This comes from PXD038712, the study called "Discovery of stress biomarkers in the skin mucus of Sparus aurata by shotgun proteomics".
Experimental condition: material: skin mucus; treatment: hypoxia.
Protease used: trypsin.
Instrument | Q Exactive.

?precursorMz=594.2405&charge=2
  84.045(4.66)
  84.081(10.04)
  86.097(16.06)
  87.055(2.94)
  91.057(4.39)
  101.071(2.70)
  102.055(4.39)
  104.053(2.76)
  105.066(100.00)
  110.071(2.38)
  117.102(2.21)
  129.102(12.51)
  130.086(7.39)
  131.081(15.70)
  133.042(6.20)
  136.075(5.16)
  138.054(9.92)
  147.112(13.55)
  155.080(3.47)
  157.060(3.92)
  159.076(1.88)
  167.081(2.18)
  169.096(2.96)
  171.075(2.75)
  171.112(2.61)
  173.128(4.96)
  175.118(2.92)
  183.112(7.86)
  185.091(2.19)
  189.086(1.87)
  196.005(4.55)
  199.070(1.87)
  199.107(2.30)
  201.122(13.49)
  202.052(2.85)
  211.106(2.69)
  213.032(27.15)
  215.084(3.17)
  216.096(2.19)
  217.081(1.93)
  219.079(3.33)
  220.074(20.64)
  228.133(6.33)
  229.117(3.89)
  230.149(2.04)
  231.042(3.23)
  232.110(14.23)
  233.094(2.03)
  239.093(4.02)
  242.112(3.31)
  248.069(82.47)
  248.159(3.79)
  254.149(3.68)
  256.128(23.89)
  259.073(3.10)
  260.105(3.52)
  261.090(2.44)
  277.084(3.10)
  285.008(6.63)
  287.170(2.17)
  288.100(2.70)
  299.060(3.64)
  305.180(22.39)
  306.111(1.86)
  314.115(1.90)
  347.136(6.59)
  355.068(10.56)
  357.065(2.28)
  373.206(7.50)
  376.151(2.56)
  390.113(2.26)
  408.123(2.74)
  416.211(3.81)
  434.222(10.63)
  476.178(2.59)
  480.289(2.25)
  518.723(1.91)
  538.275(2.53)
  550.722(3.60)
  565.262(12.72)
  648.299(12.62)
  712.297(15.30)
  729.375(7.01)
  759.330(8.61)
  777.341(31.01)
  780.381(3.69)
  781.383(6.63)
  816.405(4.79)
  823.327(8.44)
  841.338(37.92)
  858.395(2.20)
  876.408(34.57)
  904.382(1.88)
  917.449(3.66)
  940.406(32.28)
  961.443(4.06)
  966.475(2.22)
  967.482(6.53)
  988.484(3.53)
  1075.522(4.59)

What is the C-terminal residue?
Lysine, i.e. K.

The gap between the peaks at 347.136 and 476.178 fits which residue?
Subtraction gives 129.042, which matches the residue mass of glutamate (E) (129.043).

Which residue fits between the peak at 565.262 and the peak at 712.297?
For a gap of 147.035, the match is methionine (M) with oxidation, with residue mass 147.035.

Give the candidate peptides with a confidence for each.
SC(+57.02)VEM(+15.99)MEGTK (highly likely)

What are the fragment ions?
immonium E-H2O at 84.045 | immonium K-NH3 at 84.081 | immonium E at 102.055 | immonium M at 104.053 | y1-H2O at 129.102 | y1-NH3 at 130.086 | immonium C(cam) at 133.042 | y1 at 147.112 | a2 at 220.074 | y2-H2O at 230.149 | b2 at 248.069 | y2 at 248.159 | y3-H2O at 287.170 | y3 at 305.180 | b3 at 347.136 | VEM(+15.99) internal at 376.151 | EM(+15.99)M-H2O internal at 390.113 | EM(+15.99)M internal at 408.123 | y4-H2O at 416.211 | y4 at 434.222 | b4 at 476.178 | y9-CH4SO++ at 518.723 | y9++ at 550.722 | y5 at 565.262 | y6-CH4SO at 648.299 | y6 at 712.297 | y7-CH4SO at 777.341 | y7-H2O at 823.327 | y7 at 841.338 | y8-CH4SO at 876.408 | y8 at 940.406
Probable second peptide in the scan: LSATSPTGTPEK [z=2] - b2 at 201.122 | b4 at 373.206 | y7 at 729.375 | b9 at 816.405 | y9 at 917.449 | y10 at 988.484 | y11 at 1075.522